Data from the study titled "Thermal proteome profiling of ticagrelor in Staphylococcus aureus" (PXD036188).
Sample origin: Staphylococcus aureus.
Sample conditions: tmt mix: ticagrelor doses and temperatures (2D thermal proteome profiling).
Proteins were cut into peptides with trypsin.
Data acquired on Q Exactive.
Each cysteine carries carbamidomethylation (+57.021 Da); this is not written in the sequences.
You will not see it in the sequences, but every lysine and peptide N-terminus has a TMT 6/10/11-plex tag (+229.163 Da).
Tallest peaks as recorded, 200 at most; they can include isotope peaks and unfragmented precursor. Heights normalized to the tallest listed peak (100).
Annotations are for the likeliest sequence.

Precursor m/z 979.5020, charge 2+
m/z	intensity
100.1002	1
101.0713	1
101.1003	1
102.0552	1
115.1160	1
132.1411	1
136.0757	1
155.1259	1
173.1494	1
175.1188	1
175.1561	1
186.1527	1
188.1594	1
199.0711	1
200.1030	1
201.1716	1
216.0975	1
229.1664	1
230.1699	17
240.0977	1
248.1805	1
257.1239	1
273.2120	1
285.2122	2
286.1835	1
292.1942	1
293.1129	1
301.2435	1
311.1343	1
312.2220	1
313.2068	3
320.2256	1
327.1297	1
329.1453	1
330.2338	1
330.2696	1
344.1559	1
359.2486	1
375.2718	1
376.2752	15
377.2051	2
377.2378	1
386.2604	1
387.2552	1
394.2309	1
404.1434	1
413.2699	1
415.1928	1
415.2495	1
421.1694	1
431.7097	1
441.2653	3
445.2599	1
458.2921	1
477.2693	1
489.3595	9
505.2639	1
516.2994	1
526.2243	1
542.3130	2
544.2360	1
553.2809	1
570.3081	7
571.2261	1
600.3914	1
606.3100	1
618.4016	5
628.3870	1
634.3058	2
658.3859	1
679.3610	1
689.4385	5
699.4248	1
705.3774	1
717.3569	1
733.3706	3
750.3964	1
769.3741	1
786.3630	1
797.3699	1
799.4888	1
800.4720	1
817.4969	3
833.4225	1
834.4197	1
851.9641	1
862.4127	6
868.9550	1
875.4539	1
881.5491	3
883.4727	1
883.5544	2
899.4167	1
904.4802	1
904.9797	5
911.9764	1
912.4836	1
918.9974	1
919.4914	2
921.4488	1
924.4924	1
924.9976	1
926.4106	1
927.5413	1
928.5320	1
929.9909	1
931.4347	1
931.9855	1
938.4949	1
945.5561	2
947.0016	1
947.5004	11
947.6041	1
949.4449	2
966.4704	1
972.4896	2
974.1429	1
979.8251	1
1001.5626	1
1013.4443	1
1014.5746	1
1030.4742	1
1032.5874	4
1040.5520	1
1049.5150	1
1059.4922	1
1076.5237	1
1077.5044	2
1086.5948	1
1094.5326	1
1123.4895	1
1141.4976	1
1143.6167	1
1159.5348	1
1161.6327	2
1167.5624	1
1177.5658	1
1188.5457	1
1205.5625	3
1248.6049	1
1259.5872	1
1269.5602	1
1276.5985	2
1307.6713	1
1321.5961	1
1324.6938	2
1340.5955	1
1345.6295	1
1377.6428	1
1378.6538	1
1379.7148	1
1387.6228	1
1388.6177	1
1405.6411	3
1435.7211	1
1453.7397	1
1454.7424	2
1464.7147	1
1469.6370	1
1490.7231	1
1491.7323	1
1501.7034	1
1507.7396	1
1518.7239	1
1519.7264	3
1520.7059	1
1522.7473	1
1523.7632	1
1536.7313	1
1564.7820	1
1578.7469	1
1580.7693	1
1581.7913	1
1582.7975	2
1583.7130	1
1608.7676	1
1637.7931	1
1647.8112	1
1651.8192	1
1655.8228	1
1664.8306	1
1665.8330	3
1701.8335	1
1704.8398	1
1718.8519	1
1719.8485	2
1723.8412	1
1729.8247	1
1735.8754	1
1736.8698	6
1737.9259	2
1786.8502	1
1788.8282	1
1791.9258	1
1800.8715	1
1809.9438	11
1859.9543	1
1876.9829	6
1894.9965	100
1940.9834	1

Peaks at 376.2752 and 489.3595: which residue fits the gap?
The gap equals 113.0843 and corresponds to leucine or isoleucine (L/I), which has a residue mass of 113.0841.

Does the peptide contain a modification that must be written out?
Yes. On the peptide: oxidation on M1.

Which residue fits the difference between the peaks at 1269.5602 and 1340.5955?
Observed 71.0353, residue mass 71.0371, matched to alanine (A).

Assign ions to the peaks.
[(376.2752, "y1"), (489.3595, "y2"), (618.4016, "y3"), (689.4385, "y4"), (817.4969, "y5"), (945.5561, "y6"), (1032.5874, "y7"), (1161.6327, "y8"), (1324.6938, "y9"), (1453.7397, "y10"), (1581.7913, "y11"), (377.2051, "b1"), (505.2639, "b2"), (634.3058, "b3"), (797.3699, "b4"), (926.4106, "b5"), (1013.4443, "b6"), (1141.4976, "b7"), (1269.5602, "b8"), (1340.5955, "b9"), (1469.6370, "b10"), (359.2486, "y1-NH3"), (600.3914, "y3-H2O"), (799.4888, "y5-H2O"), (800.4720, "y5-NH3"), (927.5413, "y6-H2O"), (928.5320, "y6-NH3"), (1014.5746, "y7-H2O"), (1143.6167, "y8-H2O"), (1307.6713, "y9-NH3"), (1435.7211, "y10-H2O"), (441.2653, "b2-CH4SO"), (570.3081, "b3-CH4SO"), (733.3706, "b4-CH4SO"), (862.4127, "b5-CH4SO"), (949.4449, "b6-CH4SO"), (1077.5044, "b7-CH4SO"), (1123.4895, "b7-H2O"), (1205.5625, "b8-CH4SO"), (1276.5985, "b9-CH4SO"), (1405.6411, "b10-CH4SO"), (1518.7239, "b11-CH4SO"), (477.2693, "a2"), (606.3100, "a3"), (769.3741, "a4"), (947.5004, "precursor-CH4SO++"), (101.0713, "imm. Q"), (102.0552, "imm. E"), (136.0757, "imm. Y"), (230.1699, "intact tag")]

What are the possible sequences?
M(ox)QEYESQQAEIK (confidence 99%)

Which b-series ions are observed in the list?
b1, b2, b3, b4, b5, b6, b7, b8, b9 and b10.

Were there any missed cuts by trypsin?
There are none.

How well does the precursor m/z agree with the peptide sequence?
The calculated m/z is 979.5007, so the error is +1.3 ppm.